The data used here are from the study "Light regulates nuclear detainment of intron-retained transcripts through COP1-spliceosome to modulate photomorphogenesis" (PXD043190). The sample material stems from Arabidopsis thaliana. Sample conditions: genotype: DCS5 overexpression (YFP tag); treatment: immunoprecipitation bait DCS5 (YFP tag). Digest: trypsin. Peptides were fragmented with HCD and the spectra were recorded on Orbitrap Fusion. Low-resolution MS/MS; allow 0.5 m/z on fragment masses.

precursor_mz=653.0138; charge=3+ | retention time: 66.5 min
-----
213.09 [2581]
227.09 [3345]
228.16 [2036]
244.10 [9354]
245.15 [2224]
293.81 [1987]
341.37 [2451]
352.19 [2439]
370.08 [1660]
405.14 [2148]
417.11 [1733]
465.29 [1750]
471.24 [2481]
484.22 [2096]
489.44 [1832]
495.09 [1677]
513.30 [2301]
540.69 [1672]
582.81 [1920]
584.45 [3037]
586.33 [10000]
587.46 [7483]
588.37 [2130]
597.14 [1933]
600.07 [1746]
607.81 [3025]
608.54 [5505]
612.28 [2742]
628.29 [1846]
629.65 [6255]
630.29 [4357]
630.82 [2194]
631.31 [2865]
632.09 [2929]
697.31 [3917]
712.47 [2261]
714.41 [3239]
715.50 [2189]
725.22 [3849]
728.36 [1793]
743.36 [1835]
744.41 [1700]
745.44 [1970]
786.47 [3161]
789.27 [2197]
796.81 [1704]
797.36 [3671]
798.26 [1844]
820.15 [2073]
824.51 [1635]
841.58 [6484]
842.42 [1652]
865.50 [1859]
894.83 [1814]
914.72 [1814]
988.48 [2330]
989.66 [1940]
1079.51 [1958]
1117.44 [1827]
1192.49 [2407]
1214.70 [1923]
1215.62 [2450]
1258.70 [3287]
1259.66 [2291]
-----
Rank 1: VLGSEGSLPEFEQIQVPK
How sure: 99%
PTMs: none
Chemical formula: C88H141N21O29
Monoisotopic mass: 1956.0204 Da
Intensity explained: 28%
Bonds covered: 10 of 17
Precursor neutral mass: 1956.020 Da
Cleavage: one end was not made by the enzyme
Stretches of unproven order: V1-L2, G3-S7, Q15-V16, P17-K18
Labelled peaks: 213.09 (b2+), 227.09 (y2-NH3+), 244.10 (y2+), 471.24 (y4+), 584.45 (y5+), 607.81 (y10++), 612.28 (b7-H2O+), 630.29 (b7+), 712.47 (y6+), 743.36 (b8+), 841.58 (y7+), 842.42 (y7+ isotope), 988.48 (y8+), 1117.44 (y9+), 1214.70 (y10+)